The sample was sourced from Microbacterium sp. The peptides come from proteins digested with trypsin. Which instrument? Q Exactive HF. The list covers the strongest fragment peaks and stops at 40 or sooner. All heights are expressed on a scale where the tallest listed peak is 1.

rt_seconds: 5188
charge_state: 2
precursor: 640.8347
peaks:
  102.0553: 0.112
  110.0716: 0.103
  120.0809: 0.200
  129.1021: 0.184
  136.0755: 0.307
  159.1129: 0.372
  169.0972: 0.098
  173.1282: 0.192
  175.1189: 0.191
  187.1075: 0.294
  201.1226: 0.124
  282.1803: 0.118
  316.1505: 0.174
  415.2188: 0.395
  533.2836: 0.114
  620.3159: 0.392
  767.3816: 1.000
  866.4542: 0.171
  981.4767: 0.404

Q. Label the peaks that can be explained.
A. 175.12 = y1 +R, 533.28 = y4 +FNP, 620.32 = y5 +S, 767.38 = y6 +F, 866.45 = y7 +V, 981.48 = y8 +D, 187.11 = b2 +VS, 415.22 = b4 +LD, 169.10 = b2-18, 282.18 = b3-18, 159.11 = a2, 173.13 = int. SL-28, 201.12 = int. SL, 316.15 = int. SLD, 120.08 = imm. F

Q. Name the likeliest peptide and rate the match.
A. VSLDVFSFNPR [high]

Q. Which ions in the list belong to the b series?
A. b2 and b4.

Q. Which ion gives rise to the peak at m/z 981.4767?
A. Ion y8 is the peak at m/z 981.4767: the last 8 residues (DVFSFNPR), charge 1+.

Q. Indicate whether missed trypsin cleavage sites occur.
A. Zero missed sites.